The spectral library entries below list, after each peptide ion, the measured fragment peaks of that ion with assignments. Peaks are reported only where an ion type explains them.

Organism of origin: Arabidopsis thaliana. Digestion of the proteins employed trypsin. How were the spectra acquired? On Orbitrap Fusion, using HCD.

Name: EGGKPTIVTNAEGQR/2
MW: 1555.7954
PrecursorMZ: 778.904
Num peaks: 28
169.061 2 b2-H2O+
171.113 1 internal-PT-CO
175.119 2 y1+
186.122 28 internal-GK
199.107 2 internal-PT
243.144 5 internal-GGK
294.180 2 internal-PTI-H2O
312.189 2 internal-PTI
354.175 10 b4-H2O+
360.198 5 y3+
372.186 5 b4+
469.240 2 b5+
552.276 2 b6-H2O+
560.278 2 y5+
593.312 3 y11++
657.367 2 y12++
665.356 2 b7-H2O+
674.320 4 y6+
685.875 1 y13++
714.381 2 y14++
769.897 27 parent-H2O++
775.368 13 y7+
782.436 3 b8+
874.435 21 y8+
987.519 9 y9+
1088.565 9 y10+
1167.611 5 y11-H2O+
1185.618 100 y11+
Posterior probability: 99%